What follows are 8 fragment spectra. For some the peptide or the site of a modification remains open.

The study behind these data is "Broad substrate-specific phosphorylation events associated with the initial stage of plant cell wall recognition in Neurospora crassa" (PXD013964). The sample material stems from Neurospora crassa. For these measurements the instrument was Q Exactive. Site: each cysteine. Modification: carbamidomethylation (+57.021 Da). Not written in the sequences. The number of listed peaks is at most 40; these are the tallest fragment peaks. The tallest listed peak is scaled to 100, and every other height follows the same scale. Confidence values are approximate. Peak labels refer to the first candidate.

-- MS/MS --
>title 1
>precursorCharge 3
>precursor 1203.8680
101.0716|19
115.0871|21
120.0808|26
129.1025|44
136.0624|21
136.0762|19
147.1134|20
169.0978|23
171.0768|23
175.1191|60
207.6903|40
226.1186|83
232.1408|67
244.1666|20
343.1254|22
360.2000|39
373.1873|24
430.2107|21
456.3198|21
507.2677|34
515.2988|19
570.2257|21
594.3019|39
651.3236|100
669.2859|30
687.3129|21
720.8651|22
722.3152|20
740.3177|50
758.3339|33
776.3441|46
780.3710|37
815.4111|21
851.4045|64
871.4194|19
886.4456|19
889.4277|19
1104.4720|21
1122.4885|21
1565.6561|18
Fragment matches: none made
Top hit: unassigned
Precursor neutral mass: 3608.582 Da

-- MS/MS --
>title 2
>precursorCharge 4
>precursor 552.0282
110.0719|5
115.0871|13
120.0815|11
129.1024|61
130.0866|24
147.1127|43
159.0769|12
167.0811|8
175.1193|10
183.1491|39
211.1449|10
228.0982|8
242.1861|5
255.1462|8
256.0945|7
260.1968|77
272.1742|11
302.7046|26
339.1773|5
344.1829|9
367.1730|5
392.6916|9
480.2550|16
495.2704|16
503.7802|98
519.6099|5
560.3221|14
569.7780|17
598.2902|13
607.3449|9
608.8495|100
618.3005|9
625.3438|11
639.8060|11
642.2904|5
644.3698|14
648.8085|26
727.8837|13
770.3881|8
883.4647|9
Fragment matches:
175.1193: y1
272.1742: y2
625.3438: y5
503.7802: y8(2+)
560.3221: y9(2+)
608.8495: y10(2+)
644.3698: y11(2+)
367.1730: b4
480.2550: b5
648.8085: b13(2+)
255.1462: y2-17
495.2704: y8-17(2+)
639.8060: b13-18(2+)
115.0871: a2
339.1773: a4
159.0769: int. AS
183.1491: int. PL-28
211.1449: int. PL
110.0719: immonium H
Top hit: AASHLSS[Phospho]PSAPLPQRPQQPR [0.65] / AASHLSSPS[Phospho]APLPQRPQQPR [0.20] / AASHLS[Phospho]SPSAPLPQRPQQPR [0.15]
The peaks do not settle the modification site.
Precursor neutral mass: 2204.084 Da

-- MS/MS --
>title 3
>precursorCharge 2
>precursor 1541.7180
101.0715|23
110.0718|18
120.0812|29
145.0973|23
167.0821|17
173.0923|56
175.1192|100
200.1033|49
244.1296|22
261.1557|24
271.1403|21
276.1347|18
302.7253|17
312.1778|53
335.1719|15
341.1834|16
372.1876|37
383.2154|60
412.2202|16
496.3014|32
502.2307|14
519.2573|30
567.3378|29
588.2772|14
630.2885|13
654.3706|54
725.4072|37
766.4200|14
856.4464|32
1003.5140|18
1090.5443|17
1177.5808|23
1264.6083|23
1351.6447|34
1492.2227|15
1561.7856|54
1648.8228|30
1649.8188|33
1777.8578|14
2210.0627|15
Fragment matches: none made
Top hit: unassigned
Precursor neutral mass: 3081.421 Da

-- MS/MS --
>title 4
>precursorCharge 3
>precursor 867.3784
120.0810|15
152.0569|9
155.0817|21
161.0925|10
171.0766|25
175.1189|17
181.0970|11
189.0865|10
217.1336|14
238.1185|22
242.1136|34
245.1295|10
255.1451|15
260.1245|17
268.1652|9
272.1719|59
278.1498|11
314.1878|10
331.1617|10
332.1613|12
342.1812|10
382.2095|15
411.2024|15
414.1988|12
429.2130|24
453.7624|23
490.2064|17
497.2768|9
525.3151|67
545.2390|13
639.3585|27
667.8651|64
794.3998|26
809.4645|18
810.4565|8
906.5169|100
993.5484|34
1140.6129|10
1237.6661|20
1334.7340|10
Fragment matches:
175.1189: y1
272.1719: y2
525.3151: y5
639.3585: y6
809.4645: y8
906.5169: y9
453.7624: y9(2+)
993.5484: y10
497.2768: y10(2+)
1140.6129: y11
1237.6661: y12
1334.7340: y13
667.8651: y13(2+)
189.0865: b2
260.1245: b3
331.1617: b4
255.1451: y2-17
171.0766: b2-18
242.1136: b3-18
414.1988: b5-18
545.2390: b6-18
161.0925: a2
155.0817: int. PG
217.1336: int. PF-28
245.1295: int. PF
268.1652: int. PGL
332.1613: int. PFS
342.1812: int. PPF
382.2095: int. PGLN
429.2130: int. PPFS
120.0810: immonium F
810.4565: y8 isotope
Top hit: TSAATMSS[Phospho]NPGT[Phospho]PPFSPGLNPGVPR [0.30] / TSAAT[Phospho]MSS[Phospho]NPGTPPFSPGLNPGVPR [0.15] / TSAATMS[Phospho]S[Phospho]NPGTPPFSPGLNPGVPR [0.15] / TSAATMS[Phospho]SNPGT[Phospho]PPFSPGLNPGVPR [0.15]
The peaks do not settle the modification site.
Precursor neutral mass: 2599.113 Da

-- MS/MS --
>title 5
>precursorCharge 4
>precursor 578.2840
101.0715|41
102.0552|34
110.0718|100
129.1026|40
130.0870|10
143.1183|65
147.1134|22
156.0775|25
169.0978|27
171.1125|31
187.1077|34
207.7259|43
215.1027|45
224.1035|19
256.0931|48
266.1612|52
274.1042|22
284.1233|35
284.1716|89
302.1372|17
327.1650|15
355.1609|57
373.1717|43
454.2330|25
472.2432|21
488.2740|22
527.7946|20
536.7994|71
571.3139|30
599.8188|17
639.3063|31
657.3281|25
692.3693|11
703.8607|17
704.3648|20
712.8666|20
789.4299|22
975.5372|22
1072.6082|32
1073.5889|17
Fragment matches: none made
Top hit: no reliable match
Precursor neutral mass: 2309.107 Da

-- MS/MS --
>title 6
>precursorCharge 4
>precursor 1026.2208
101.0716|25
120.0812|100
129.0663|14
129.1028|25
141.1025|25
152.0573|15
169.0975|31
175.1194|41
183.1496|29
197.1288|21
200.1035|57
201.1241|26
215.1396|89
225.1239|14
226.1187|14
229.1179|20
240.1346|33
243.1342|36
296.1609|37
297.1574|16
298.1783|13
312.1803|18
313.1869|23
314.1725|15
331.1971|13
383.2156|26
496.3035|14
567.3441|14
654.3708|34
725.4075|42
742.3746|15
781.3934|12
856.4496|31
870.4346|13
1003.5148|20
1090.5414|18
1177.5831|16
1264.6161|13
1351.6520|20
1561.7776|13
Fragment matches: none made
Top hit: unknown
Precursor neutral mass: 4100.854 Da

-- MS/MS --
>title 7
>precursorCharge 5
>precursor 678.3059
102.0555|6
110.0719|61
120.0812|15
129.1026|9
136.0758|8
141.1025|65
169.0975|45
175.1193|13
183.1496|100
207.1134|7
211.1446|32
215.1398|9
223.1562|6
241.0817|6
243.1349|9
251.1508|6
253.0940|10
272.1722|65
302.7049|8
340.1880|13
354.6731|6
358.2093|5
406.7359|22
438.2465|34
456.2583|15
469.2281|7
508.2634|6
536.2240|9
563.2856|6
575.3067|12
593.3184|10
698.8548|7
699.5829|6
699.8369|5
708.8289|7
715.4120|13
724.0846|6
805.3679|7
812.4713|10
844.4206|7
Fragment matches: none made
Top hit: no confident match
Precursor neutral mass: 3386.493 Da

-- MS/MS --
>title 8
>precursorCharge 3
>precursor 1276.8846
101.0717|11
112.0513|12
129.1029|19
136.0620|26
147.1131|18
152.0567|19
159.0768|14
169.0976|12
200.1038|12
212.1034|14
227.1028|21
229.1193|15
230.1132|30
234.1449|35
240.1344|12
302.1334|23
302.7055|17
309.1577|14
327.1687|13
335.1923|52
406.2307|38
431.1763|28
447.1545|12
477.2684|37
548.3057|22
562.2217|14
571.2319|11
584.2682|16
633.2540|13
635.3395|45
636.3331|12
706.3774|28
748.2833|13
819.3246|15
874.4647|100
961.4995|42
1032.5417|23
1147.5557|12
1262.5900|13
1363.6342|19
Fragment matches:
147.1131: y1
234.1449: y2
335.1923: y3
406.2307: y4
477.2684: y5
548.3057: y6
635.3395: y7
706.3774: y8
874.4647: y10
961.4995: y11
1032.5417: y12
1147.5557: y13
1262.5900: y14
1363.6342: y15
302.1334: b3
431.1763: b4
562.2217: b5
633.2540: b6
748.2833: b7
819.3246: b8
129.1029: y1-18
159.0768: int. AS
169.0976: int. PA
200.1038: int. AQ
212.1034: int. QT-18
227.1028: int. PE
229.1193: int. VE
230.1132: int. QT
240.1344: int. PAA
327.1687: int. ASPA
447.1545: int. EMAD
584.2682: int. PESAAQ
101.0717: immonium Q
636.3331: y7 isotope
Top hit: SDVEMADASAAQT[Phospho]PAPESAAQTQQTDDASPAASAAATSK [0.75] / SDVEMADASAAQTPAPES[Phospho]AAQTQQTDDASPAASAAATSK [0.10] / SDVEMADAS[Phospho]AAQTPAPESAAQTQQTDDASPAASAAATSK [0.10] / SDVEMADASAAQTPAPESAAQT[Phospho]QQTDDASPAASAAATSK [0.05]
The peaks do not settle the modification site.
Precursor neutral mass: 3827.632 Da